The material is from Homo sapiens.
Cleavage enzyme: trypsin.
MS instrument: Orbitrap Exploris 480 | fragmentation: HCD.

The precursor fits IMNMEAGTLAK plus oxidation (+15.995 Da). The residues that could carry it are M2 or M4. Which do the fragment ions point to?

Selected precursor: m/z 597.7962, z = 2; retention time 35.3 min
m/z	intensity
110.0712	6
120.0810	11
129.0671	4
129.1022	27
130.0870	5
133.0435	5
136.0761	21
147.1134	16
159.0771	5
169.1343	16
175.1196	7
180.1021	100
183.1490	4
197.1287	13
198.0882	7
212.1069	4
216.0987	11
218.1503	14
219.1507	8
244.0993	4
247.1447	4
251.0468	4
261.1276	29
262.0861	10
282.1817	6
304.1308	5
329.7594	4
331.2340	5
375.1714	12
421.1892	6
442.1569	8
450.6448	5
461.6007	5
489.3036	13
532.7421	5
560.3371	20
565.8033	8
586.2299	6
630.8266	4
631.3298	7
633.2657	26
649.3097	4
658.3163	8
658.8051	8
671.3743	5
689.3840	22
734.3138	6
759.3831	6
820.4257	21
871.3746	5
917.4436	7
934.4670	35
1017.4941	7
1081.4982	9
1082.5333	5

The modification sits at M2, so the peptide is IM(+15.99)NMEAGTLAK. The assignment to M2 agrees with b2 at 261.1276, y8 at 820.4257 and y9 at 934.4670, while the assignment to M4 does not.

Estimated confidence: firm
Peak identities:
147.1134  y1
218.1503  y2
331.2340  y3
489.3036  y5
560.3371  y6
689.3840  y7
820.4257  y8
934.4670  y9
1081.4982  y10
261.1276  b2
375.1714  b3
129.1022  y1-H2O
130.0870  y1-NH3
671.3743  y7-H2O
917.4436  y9-NH3
532.7421  y10-NH3 2+
197.1287  b2-CH4SO